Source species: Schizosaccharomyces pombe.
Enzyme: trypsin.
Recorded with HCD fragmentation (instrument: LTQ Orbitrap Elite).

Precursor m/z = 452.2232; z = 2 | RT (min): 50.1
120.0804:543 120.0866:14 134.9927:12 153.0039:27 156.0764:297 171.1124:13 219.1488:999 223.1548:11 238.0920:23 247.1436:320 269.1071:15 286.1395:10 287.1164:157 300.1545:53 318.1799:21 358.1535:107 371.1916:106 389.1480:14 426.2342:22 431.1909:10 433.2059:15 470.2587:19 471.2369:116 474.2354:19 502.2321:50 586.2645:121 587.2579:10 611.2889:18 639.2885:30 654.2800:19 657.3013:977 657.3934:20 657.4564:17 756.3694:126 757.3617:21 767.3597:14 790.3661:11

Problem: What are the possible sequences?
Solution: {"FVADIAMH": "99%"}

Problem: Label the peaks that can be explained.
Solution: 156.0764 y1, 287.1164 y2, 358.1535 y3, 471.2369 y4, 586.2645 y5, 657.3013 y6, 756.3694 y7, 247.1436 b2, 318.1799 b3, 433.2059 b4, 269.1071 y2-H2O, 639.2885 y6-H2O, 219.1488 a2, 171.1124 VA internal, 286.1395 VAD internal, 300.1545 ADI internal, 371.1916 ADIA internal, 120.0804 Imm-F